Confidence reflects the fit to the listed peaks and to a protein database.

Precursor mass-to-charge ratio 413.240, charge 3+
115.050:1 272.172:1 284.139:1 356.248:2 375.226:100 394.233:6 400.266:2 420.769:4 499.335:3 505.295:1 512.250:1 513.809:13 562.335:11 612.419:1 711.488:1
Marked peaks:
115.050 b2
272.172 y2
356.248 y6^2
375.226 y9^3
394.233 y10^3
400.266 y3
420.769 y7^2
499.335 y4
505.295 y8-NH3^2
512.250 internal-PWEV
513.809 y8^2
562.335 y9^2
612.419 y5
711.488 y6
Hits:
1) GGPWEVIVKPR (high)
PTMs: none | Theoretical neutral mass: 1236.6979 Da | Backbone bonds with an ion: 9 of 10 | Order not shown by the fragments: P10-R11

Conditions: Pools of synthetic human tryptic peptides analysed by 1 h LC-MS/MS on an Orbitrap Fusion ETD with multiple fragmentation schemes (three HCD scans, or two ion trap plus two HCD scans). Conditions of this sample: run type: standard. Fragmentation type: HCD. The peptides are synthetic standards.